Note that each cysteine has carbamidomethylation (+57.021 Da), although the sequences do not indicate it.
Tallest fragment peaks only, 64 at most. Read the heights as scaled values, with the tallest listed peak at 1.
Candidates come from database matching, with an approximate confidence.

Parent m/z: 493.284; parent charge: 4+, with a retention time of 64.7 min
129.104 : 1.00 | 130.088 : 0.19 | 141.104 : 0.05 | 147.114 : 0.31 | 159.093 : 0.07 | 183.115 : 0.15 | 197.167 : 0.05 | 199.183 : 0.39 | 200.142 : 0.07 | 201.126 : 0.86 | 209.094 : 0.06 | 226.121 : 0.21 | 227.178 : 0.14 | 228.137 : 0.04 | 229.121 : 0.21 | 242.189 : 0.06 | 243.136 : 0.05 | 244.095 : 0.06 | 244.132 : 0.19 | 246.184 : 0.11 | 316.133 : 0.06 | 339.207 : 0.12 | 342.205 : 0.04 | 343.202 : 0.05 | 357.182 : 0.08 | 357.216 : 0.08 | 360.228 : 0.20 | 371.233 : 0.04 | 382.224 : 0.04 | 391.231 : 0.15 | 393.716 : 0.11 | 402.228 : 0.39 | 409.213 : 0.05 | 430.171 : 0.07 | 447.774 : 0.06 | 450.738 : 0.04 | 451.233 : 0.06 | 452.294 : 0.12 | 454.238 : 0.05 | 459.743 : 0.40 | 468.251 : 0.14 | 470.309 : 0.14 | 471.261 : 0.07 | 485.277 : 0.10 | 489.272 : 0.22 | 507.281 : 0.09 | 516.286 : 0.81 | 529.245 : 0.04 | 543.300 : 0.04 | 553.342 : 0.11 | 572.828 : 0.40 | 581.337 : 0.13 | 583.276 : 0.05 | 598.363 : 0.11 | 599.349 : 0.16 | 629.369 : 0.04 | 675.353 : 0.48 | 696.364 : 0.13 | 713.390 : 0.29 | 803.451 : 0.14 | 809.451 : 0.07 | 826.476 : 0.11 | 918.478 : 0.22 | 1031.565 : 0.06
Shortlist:
* DLKLENLLLDKWENVK, probability 99%
Molecular formula: C90H148N22O27
Share of listed intensity explained: 86%
Backbone bonds with an ion: 13 of 15
Protein: Testis-specific serine/threonine-protein kinase 4 (TSSK4, Q6SA08)
Protein's organism: Homo sapiens
Neutral mass: 1969.107 Da
Residues whose order the peaks leave open: D1-L2, L4-E5
Peak annotations:
* 129.104 = y1-H2O+
* 201.126 = a2+
* 516.286 = y8++
* 675.353 = y5+
* 572.828 = y9++
* 459.743 = y7++
* 402.228 = y6++
* 199.183 = LL-CO internal
* 147.114 = y1+
* 713.390 = b6+
* 489.272 = y4+
* 918.478 = y7+
* 229.121 = b2+
* 360.228 = y3+
* 130.088 = y1-NH3+
* 244.132 = DK internal
* 599.349 = b5+
* 803.451 = y6+
* 227.178 = LL internal
* 581.337 = y14+++
* 696.364 = b6-NH3+
* 452.294 = b4-H2O+
* 339.207 = b3-H2O+
* 393.716 = y6-NH3++
* 826.476 = b7+
* 246.184 = y2+
* 485.277 = KLEN internal
* 507.281 = y8-H2O++
* 357.216 = b3+
* 357.182 = LEN internal
* 159.093 = imm W
* 471.261 = y4-H2O+
* 200.142 = NL-CO internal
* 809.451 = b7-NH3+
* 451.233 = y7-NH3++
* 1031.565 = y8+
* 316.133 = WE internal
* 244.095 = EN internal
* 242.189 = LK internal
* 343.202 = y3-NH3+
* 243.136 = LE internal
* 371.233 = KLE internal
* 342.205 = LLD internal
* 543.300 = LDKW internal
* 228.137 = NL internal
* 382.224 = y9+++
* 450.738 = y7-H2O++
* 629.369 = y10++
* 529.245 = WENV internal

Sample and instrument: Source species: Homo sapiens. Protein cleavage by trypsin. The spectra were recorded with HCD fragmentation.